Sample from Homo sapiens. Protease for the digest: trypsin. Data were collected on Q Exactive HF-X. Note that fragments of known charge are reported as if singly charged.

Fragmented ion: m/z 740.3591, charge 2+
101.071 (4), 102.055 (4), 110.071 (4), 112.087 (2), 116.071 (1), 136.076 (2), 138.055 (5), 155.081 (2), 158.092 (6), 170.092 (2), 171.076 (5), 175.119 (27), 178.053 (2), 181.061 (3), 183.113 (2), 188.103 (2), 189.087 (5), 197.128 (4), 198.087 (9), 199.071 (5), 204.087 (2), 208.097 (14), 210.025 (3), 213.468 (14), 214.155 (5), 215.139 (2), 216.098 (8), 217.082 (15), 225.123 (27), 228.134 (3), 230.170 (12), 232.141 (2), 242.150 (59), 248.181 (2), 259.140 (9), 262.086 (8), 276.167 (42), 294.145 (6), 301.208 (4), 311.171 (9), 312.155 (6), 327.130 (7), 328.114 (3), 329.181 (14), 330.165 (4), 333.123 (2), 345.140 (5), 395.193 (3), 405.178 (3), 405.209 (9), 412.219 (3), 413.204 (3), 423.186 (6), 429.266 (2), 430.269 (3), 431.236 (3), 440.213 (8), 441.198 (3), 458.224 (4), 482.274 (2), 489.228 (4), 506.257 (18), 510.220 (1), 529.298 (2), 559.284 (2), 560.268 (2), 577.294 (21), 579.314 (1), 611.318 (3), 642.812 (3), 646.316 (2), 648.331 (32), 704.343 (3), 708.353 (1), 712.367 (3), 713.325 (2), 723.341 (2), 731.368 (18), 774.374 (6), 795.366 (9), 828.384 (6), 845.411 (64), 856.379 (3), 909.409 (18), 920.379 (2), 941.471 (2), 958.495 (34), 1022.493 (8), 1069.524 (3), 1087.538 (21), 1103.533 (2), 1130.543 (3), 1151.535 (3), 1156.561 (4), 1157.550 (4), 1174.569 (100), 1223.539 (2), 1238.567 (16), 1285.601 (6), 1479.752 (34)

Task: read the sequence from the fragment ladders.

For the precursor at m/z 740.3591 in charge state 2+, the neutral mass is 1478.704 Da.

y ladder as read from the C-terminus, with water plus a proton (19.018) as the base:
y1 175.119: +156.101 = R
y2 276.167: +101.048 = T
y3 405.209: +129.042 = E
y4 506.257: +101.048 = T
y5 577.294: +71.037 = A
y6 648.331: +71.037 = A
y7 795.366: +147.035 = M(+15.99)
y8 909.409: +114.043 = N
y9 1022.493: +113.084 = L/I
y10 1151.535: +129.042 = E
y11 1238.567: +87.032 = S
Whole peptide (MH+) minus the last y ion: 241.14 = possibly L/I + Q (order not shown)

b ladder from the N-terminus, baseline proton = 1.007:
b2 242.150: +241.143 = possibly L/I + Q (order not shown)
b3 329.181: +87.031 = S
b4 458.224: +129.043 = E

These steps get as far as [241.143]SELNM(+15.99)AATETR, leaving the gaps open. Leu and Ile weigh the same, so both are written L.

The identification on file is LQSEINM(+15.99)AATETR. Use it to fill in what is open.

241.143 Da is LQ, whose residues add up to 241.143.
Total: 1478.704 Da calculated, 1478.704 Da from the precursor.

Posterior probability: 0.99
Ion assignments:
mz,ion
1174.569,y11-CH4SO
845.411,y8-CH4SO
242.150,b2
276.167,y2
958.495,y9-CH4SO
648.331,y6
175.119,y1
225.123,b2-NH3
577.294,y5
1087.538,y10-CH4SO
909.409,y8
731.368,y7-CH4SO
506.257,y4
1238.567,y11
217.082,int SE
329.181,b3
311.171,b3-H2O
198.087,int QS-H2O
795.366,y7
259.140,y2-NH3
405.209,y3
1022.493,y9
216.098,int QS
440.213,b4-H2O
262.086,int NM(+15.99)
327.130,int QSE-H2O
312.155,b3-NH3
158.092,y1-NH3
199.071,int SE-H2O
189.087,int SE-CO
214.155,a2
345.140,int QSE
330.165,int SEI
458.224,b4
101.071,imm(Q)
102.055,imm(E)
489.228,y4-NH3
441.198,b4-NH3
1151.535,y10
228.134,int IN
333.123,int NM(+15.99)A
560.268,y5-NH3
112.087,imm(R-NH3)
188.103,int QS-CO
559.284,y5-H2O